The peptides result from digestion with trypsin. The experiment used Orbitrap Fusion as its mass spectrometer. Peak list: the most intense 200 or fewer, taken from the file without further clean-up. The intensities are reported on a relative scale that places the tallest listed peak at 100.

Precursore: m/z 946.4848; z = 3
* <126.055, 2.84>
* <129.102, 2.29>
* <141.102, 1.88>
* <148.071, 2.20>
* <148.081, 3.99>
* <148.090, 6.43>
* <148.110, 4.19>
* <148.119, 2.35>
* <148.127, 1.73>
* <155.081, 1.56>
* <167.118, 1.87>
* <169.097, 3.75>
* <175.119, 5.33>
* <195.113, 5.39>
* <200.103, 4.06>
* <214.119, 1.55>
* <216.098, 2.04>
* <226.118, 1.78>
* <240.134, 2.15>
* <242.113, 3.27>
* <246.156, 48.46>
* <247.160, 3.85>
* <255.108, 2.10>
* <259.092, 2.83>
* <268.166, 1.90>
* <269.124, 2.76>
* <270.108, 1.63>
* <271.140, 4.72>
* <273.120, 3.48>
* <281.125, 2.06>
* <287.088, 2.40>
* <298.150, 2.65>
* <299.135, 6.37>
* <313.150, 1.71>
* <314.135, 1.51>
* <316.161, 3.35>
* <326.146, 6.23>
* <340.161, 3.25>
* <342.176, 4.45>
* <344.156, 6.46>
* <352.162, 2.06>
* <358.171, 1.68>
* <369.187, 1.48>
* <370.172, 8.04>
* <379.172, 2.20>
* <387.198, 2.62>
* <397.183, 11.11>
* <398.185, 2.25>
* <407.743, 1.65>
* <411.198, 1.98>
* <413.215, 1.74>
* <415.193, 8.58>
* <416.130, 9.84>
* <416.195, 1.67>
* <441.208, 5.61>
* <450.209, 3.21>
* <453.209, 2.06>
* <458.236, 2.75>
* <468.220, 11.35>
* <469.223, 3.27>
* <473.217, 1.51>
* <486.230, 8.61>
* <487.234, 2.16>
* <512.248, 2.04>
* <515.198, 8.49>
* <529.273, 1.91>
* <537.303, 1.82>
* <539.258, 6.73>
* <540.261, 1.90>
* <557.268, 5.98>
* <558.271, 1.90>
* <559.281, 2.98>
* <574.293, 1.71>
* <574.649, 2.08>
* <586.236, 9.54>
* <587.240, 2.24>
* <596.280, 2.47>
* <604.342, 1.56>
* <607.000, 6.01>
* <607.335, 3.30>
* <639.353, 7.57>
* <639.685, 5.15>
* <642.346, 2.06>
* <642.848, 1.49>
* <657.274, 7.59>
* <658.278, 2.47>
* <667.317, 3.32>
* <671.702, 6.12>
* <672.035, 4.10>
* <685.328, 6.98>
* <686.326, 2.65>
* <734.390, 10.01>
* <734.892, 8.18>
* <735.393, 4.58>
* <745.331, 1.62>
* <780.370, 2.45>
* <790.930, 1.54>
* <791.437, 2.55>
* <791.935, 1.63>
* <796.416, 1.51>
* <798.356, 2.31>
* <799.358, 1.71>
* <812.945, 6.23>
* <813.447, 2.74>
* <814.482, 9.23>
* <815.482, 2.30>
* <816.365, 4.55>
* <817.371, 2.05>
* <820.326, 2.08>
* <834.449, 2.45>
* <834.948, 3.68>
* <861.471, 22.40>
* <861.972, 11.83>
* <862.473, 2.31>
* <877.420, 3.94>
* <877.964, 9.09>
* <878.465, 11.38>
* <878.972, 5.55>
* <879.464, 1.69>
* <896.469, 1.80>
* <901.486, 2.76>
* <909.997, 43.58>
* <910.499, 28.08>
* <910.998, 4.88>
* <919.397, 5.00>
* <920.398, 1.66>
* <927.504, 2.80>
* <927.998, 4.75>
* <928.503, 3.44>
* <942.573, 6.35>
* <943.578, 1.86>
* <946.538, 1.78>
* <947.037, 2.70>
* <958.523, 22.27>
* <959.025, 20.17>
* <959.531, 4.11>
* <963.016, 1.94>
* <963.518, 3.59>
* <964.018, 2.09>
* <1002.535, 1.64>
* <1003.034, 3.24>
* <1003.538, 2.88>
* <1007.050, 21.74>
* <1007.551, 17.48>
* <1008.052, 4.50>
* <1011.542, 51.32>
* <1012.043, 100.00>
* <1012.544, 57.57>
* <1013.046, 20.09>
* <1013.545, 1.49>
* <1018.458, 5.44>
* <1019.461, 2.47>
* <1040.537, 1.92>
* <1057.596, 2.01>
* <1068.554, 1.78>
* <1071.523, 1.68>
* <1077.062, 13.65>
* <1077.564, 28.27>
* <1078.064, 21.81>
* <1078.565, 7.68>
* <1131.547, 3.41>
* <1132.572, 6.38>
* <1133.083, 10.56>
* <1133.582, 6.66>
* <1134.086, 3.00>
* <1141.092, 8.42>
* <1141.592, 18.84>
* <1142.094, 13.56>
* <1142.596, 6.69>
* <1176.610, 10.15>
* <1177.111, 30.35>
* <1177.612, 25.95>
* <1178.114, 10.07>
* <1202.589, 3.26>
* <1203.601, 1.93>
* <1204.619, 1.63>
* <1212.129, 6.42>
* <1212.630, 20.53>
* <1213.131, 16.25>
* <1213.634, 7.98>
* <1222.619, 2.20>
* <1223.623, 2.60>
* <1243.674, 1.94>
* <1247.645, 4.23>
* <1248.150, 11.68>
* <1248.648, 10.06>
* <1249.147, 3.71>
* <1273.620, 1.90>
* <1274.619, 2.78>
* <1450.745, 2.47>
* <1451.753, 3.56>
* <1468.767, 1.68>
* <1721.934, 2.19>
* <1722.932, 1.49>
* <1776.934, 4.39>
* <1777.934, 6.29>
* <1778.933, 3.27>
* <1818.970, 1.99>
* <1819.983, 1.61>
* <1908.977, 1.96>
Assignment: AGSGAAAAQMPAVSSLPSPGIFGPRPTDAR, high, 90%
Molecular formula: C122H197N37O39S
Error: +1.3 ppm
Bonds covered: 18 of 29
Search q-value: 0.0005
Observed mass: 2836.433 Da
Order taken from the database: A1-S3, P17-S18, P19-R25, P26-D28
What each peak is:
y1	175.119
y2	246.156
y5	559.281
y12^2	642.346
y14^2	734.390
y15^2	790.930
y16^2	834.449
y17^2	877.964
y18^2	927.504
y19^2	963.016
y20^2	1011.542
y21^2	1077.062
y22^2	1141.092
y23^2	1176.610
y24^2	1212.129
y25^2	1247.645
b3	216.098
b4	273.120
b5	344.156
b6	415.193
b7	486.230
b8	557.268
b9	685.328
b10	816.365
y5-18^2	271.140
y14-17	1450.745
y20-18^2	1002.535
y20-17^2	1003.034
y21-17^2	1068.554
y22-17^2	1132.572
b4-18	255.108
b5-18	326.146
b6-18	397.183
b7-18	468.220
b8-18	539.258
b9-18	667.317
b10-18	798.356
a5	316.161
a6	387.198
a7	458.236
a8	529.273
int GAA	200.103
int AAA	214.119
int SPG	242.113
int PAV	268.166
int PTD	314.135
int AAAQ	342.176
y2 M+1	247.160
b6-18 M+1	398.185
b6 M+1	416.195
b7-18 M+1	469.223
b7 M+1	487.234
b8-18 M+1	540.261
b8 M+1	558.271
y12^2 M+1	642.848
b9 M+1	686.326
y14^2 M+1	734.892
y14^2 M+2	735.393
y15^2 M+1	791.437
y15^2 M+2	791.935
b10-18 M+1	799.358
b10 M+1	817.371
y16^2 M+1	834.948
y17^2 M+1	878.465
y17^2 M+2	878.972
y18^2 M+1	927.998
y18^2 M+2	928.503
y19^2 M+1	963.518
y19^2 M+2	964.018
y20-17^2 M+1	1003.538
y20^2 M+1	1012.043
y20^2 M+2	1012.544
y20^2 M+3	1013.046
y21^2 M+1	1077.564
y21^2 M+2	1078.064
y21^2 M+3	1078.565
y22-17^2 M+1	1133.083
y22-17^2 M+2	1133.582
y22-17^2 M+3	1134.086
y22^2 M+1	1141.592
y22^2 M+2	1142.094
y22^2 M+3	1142.596
y25^2 M+1	1248.150
y25^2 M+2	1248.648
y25^2 M+3	1249.147
y14-17 M+1	1451.753